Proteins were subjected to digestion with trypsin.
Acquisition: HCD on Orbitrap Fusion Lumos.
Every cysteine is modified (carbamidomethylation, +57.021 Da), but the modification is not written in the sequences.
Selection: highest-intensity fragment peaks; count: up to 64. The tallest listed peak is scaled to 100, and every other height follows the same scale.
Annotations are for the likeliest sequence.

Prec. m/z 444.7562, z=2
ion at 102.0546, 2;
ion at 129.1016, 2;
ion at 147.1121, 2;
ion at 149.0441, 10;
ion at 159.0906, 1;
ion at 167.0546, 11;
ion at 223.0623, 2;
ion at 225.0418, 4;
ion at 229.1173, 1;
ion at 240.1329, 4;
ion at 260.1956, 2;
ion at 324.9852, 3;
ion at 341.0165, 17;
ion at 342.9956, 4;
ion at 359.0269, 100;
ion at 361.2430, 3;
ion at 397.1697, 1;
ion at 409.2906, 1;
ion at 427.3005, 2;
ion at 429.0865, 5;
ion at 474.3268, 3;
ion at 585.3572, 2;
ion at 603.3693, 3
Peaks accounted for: 102.0546 [a1] | 129.1016 [y1-H2O] | 147.1121 [y1] | 260.1956 [y2] | 361.2430 [y3] | 397.1697 [b4-H2O] | 474.3268 [y4] | 585.3572 [y5-H2O] | 603.3693 [y5]
Best match: EGVELTLK
Posterior probability: 0.90
Mods: none | Monoisotopic mass: 887.4964 Da | Precursor mass error: +1.6 ppm | Measured neutral mass: 887.498 Da